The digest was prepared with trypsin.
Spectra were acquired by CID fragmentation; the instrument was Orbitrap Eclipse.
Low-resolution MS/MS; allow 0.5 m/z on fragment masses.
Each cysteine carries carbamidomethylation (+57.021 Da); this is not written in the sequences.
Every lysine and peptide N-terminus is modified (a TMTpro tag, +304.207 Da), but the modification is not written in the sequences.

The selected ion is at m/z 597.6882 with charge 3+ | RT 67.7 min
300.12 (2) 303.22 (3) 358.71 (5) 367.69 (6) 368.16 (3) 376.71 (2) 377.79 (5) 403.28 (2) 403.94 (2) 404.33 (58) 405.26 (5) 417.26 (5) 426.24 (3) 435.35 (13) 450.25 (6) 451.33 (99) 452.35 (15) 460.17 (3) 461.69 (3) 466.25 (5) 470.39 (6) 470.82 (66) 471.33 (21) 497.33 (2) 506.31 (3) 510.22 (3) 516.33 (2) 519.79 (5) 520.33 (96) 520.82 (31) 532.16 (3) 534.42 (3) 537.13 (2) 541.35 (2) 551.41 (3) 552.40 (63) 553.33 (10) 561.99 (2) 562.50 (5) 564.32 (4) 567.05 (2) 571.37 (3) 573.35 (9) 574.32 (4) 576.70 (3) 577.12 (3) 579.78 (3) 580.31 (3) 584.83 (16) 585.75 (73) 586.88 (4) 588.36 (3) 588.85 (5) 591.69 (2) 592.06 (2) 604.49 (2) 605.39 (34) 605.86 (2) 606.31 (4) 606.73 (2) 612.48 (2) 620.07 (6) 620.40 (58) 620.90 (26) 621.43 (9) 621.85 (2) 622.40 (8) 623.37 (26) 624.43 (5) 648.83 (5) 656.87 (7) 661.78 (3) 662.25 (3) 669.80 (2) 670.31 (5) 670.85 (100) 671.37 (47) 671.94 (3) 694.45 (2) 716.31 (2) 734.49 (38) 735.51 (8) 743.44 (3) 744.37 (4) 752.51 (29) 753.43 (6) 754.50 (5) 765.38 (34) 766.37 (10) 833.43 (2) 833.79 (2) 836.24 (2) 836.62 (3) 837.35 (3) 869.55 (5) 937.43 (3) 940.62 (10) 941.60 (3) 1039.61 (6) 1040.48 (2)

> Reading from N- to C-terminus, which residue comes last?
Lysine, i.e. K.

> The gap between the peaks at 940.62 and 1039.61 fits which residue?
The interval measures 98.99 and matches valine (V), residue mass 99.07.

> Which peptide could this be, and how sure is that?
1. VPPGVDAVEATK | very strong

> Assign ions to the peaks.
[(451.33, "y1"), (552.40, "y2"), (623.37, "y3"), (752.51, "y4"), (694.45, "y11++"), (404.33, "b1"), (869.55, "b6"), (435.35, "b6++"), (940.62, "b7"), (470.82, "b7++"), (1039.61, "b8"), (520.33, "b8++"), (584.83, "b9++"), (620.40, "b10++"), (670.85, "b11++"), (534.42, "y2-H2O"), (605.39, "y3-H2O"), (734.49, "y4-H2O"), (405.26, "b1 isotope"), (452.35, "y1 isotope"), (553.33, "y2 isotope"), (624.43, "y3 isotope"), (735.51, "y4-H2O isotope"), (753.43, "y4 isotope"), (941.60, "b7 isotope"), (1040.48, "b8 isotope")]

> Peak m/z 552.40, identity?
m/z 552.40 represents y2, namely the last 2 residues (TK), charge 1+.

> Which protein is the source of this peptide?
Catalyzes the cleavage of p-aminobenzoyl-glutamate to p-aminobenzoate and glutamate, subunit A (KY5_0868, A0A291Q315), residues 323 to 334.